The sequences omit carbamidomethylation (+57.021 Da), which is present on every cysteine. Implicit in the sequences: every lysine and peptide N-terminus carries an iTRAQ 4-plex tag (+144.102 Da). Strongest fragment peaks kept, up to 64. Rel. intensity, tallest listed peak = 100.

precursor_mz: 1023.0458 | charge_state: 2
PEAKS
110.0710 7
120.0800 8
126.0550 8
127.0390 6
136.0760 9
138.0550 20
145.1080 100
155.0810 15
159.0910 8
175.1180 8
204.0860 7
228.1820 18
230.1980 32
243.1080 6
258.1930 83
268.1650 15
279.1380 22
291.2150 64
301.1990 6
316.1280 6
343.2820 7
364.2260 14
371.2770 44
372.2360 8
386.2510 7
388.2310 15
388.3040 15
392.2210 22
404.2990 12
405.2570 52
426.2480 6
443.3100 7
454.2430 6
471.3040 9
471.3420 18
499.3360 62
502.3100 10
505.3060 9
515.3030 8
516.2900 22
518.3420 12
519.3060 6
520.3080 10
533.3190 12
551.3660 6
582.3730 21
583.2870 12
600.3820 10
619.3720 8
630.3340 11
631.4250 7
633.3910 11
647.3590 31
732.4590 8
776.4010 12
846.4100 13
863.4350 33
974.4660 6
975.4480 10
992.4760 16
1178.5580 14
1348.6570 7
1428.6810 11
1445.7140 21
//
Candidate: IIQTPGLWESENQNK [99%]
Molecular formula: C85[13C]6H145N23[15N]2O28
Monoisotopic mass: 2044.0833 Da
Intensity explained: 73%
Backbone bonds with an ion: 13 of 14
Protein match: Ras-related protein Rab-18 (Rab18, P35293)
Ion assignments: 291.2150 [y1], 405.2570 [y2], 533.3190 [y3], 647.3590 [y4], 776.4010 [y5], 863.4350 [y6], 992.4760 [y7], 1178.5580 [y8], 1348.6570 [y10], 1445.7140 [y11], 258.1930 [b1], 371.2770 [b2], 499.3360 [b3], 600.3820 [b4], 388.2310 [y2-NH3], 515.3030 [y3-H2O], 516.2900 [y3-NH3], 630.3340 [y4-NH3], 846.4100 [y6-NH3], 974.4660 [y7-H2O], 975.4480 [y7-NH3], 1428.6810 [y11-NH3], 582.3730 [b4-H2O], 230.1980 [a1], 343.2820 [a2], 471.3420 [a3], 155.0810 [internal-PG], 243.1080 [internal-NQ], 268.1650 [internal-PGL], 316.1280 [internal-WE], 454.2430 [internal-PGLW], 583.2870 [internal-PGLWE], 159.0910 [imm. W], 145.1080 [tag ion]

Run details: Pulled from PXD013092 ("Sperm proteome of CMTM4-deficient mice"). The sample comes from Mus musculus. Recorded for this sample: material: sperm; itraq mix: Cmtm4 knockout and wild type. Enzyme used for proteolysis: trypsin. Analysis was carried out on Q Exactive.